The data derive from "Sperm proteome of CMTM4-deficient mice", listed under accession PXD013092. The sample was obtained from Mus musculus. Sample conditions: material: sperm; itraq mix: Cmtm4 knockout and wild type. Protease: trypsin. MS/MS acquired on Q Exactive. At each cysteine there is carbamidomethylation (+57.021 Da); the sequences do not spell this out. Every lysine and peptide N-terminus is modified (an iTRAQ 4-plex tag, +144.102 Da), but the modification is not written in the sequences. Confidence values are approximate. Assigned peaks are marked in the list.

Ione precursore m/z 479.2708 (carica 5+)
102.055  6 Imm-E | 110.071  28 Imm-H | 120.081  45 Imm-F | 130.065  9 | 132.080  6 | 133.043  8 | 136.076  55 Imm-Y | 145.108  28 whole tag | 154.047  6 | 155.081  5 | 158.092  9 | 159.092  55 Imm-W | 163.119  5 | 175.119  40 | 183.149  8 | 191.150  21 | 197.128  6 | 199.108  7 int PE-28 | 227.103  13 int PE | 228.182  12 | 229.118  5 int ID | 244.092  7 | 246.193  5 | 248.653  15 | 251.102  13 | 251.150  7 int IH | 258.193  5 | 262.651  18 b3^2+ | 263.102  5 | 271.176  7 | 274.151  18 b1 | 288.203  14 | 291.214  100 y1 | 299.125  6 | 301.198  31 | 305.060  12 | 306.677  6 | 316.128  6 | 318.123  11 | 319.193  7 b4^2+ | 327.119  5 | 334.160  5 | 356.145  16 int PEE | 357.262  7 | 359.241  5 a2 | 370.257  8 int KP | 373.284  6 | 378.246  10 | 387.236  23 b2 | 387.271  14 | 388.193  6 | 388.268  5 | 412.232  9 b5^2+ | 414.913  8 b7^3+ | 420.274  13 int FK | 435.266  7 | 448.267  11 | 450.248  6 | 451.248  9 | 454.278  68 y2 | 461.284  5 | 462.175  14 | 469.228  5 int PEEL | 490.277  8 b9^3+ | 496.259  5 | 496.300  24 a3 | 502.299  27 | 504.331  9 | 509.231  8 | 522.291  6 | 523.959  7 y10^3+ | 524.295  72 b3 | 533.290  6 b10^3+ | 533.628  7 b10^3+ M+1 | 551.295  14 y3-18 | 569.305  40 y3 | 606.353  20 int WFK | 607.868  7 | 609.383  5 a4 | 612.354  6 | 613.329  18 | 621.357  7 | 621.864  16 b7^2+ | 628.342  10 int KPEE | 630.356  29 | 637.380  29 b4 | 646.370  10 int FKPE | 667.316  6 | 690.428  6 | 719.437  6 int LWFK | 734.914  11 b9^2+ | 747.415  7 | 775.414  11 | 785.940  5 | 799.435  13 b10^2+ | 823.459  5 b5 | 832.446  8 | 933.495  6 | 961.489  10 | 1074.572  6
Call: EIHLWFKPEELIDYK
Probability correct: 99%
Formula: C107[13C]9H174N23[15N]3O28
Theoretical neutral mass: 2391.3204 Da
Error: -1.2 ppm
Bonds covered: 11 of 14
Neutral mass: 2391.318 Da
Order taken from the database: F6-K7, P8-E9